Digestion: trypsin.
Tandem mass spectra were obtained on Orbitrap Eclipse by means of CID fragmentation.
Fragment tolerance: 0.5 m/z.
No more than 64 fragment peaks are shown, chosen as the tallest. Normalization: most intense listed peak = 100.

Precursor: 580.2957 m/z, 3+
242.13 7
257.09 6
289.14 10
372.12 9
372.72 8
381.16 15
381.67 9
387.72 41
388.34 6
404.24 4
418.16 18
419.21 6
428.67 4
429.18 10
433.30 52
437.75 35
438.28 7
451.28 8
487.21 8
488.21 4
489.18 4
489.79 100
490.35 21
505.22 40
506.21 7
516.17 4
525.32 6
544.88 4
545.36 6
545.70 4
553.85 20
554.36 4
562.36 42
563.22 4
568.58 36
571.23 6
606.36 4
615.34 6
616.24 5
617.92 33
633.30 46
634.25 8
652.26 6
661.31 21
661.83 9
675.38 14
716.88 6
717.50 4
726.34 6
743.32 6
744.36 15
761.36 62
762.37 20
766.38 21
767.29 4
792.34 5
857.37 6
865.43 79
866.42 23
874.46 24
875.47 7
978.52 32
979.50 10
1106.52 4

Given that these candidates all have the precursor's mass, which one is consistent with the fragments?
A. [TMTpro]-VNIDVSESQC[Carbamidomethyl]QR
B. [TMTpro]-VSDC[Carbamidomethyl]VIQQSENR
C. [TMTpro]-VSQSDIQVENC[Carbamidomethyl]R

B. Matched b and y ions stand at 2 for A, 15 for B and 2 for C.

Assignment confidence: high, 99%
Assignments: 489.79 [b6^2]; 865.43 [b5]; 761.36 [y6]; 433.30 [b5^2]; 633.30 [y5]; 505.22 [y4]; 437.75 [y7^2]; 617.92 [b8^2]; 978.52 [b6]; 874.46 [y7]; 866.42 [b5 13C]; 766.38 [b4]; 661.31 [b9^2]; 762.37 [y6 13C]; 553.85 [b7^2]; 418.16 [y3]; 744.36 [y6-17]; 381.16 [y6^2]; 289.14 [y2]; 429.18 [y7-17^2 or y7-18^2]; 979.50 [b6 13C]; 634.25 [y5 13C]; 875.47 [y7 13C]; 506.21 [y4 13C]; 716.88 [b10-18^2]; 857.37 [y7-17]; 743.32 [y6-18]; 419.21 [y3 13C]; 615.34 [y5-18]; 404.24 [b1]; 1106.52 [b7]; 544.88 [b7-18^2]; 606.36 [b3]; 767.29 [b4 13C]